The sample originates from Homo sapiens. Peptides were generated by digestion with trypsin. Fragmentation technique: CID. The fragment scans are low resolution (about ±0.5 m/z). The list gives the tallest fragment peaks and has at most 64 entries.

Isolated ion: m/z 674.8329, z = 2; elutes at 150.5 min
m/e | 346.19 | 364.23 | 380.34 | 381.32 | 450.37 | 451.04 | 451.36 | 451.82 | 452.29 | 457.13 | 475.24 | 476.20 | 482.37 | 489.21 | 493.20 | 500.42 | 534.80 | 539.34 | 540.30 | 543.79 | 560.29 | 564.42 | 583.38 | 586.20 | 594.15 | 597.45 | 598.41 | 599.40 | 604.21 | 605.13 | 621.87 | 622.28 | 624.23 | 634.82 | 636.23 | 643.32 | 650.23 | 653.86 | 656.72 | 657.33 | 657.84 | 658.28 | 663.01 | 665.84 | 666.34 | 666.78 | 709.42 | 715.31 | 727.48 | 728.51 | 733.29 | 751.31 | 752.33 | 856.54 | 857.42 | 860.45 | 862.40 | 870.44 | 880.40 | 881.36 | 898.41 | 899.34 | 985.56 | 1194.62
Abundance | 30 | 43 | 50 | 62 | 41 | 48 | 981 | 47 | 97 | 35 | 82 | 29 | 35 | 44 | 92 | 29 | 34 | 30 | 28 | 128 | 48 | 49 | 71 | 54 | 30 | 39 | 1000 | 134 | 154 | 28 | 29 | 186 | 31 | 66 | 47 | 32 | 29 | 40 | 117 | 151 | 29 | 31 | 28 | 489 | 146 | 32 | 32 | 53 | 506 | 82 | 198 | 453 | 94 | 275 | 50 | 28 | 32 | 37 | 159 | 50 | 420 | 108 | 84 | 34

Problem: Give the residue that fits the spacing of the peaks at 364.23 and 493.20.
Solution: They sit 128.97 apart, and that matches glutamate (E) (residue mass 129.04).

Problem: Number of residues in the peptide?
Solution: The peptide has 8 residues.

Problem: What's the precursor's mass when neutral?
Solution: Multiplying (m/z − 1.00728) by 2 gives a neutral mass of 1347.651 Da.

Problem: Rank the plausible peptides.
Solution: FDTEEEFK[TMTpro]
Match probability: 0.99
Lower-ranked matches: -

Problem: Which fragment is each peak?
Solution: 346.19 b3-H2O; 364.23 b3; 451.36 y1; 475.24 b4-H2O; 476.20 b4-H2O iso1; 493.20 b4; 543.79 y6^2+; 598.41 y2; 599.40 y2 iso1; 604.21 b5-H2O; 605.13 b5-H2O iso1; 622.28 b5; 665.84 precursor-H2O^2+; 709.42 y3-H2O; 727.48 y3; 728.51 y3 iso1; 733.29 b6-H2O; 751.31 b6; 752.33 b6 iso1; 856.54 y4; 857.42 y4 iso1; 870.44 a7; 880.40 b7-H2O; 881.36 b7-H2O iso1; 898.41 b7; 899.34 b7 iso1; 985.56 y5

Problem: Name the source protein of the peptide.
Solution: Arginine--tRNA ligase, cytoplasmic (RARS1, P54136), residues 280 to 287.

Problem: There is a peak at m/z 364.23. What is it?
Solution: The ion b3 gives the peak at m/z 364.23; it corresponds to the first 3 residues (FDT), charge 1+.

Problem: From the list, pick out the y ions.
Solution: y1, y2, y3, y4, y5 and y6.

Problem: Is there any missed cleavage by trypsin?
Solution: Missed sites: 0.